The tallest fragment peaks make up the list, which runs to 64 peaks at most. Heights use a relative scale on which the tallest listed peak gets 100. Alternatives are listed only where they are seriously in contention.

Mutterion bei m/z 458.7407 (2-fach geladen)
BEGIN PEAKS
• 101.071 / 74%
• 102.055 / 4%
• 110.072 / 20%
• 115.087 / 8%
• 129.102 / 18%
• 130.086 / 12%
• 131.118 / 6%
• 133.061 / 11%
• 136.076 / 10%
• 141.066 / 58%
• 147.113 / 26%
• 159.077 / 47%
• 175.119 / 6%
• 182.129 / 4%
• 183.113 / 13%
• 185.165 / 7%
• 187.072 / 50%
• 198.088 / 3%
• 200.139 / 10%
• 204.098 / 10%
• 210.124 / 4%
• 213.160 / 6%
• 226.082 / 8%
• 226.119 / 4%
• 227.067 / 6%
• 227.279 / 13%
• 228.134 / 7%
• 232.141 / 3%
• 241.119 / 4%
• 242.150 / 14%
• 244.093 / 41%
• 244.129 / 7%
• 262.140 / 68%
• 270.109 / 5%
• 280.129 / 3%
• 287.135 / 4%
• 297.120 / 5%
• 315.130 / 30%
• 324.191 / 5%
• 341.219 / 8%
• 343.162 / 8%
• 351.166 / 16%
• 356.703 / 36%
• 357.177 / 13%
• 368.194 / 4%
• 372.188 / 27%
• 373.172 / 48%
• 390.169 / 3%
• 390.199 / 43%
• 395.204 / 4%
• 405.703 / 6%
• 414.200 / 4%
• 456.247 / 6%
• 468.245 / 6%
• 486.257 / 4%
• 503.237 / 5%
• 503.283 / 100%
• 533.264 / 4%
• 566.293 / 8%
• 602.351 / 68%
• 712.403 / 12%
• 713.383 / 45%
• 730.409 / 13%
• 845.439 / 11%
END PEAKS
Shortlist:
- ADQVLQDK, very strong
PTMs: none | Molecular formula: C38H65N11O15 | Theoretical neutral mass: 915.4662 Da | Error: +0.7 ppm | Backbone bonds with an ion: 7 of 7 | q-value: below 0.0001 | Neutral mass: 915.467 Da
Peak labels: {"101.071": "immonium Q", "129.102": "y1-H2O", "130.086": "y1-NH3", "147.113": "y1", "159.077": "a2", "185.165": "VL-CO internal", "187.072": "b2", "200.139": "QV-CO internal", "213.160": "VL internal", "228.134": "QV internal", "242.150": "LQ internal", "244.093": "DQ internal", "244.129": "y2-H2O", "262.140": "y2", "287.135": "a3", "297.120": "b3-H2O", "315.130": "b3", "341.219": "QVL internal", "343.162": "DQV internal", "356.703": "y6-H2O(2+)", "357.177": "LQD internal", "372.188": "y3-H2O", "373.172": "y3-NH3", "390.199": "y3", "414.200": "b4", "456.247": "DQVL internal", "486.257": "y4-NH3", "503.283": "y4", "602.351": "y5", "712.403": "y6-H2O", "713.383": "y6-NH3", "730.409": "y6", "845.439": "y7"}

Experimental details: The proteins had been digested by trypsin. Peptide fragmentation: HCD.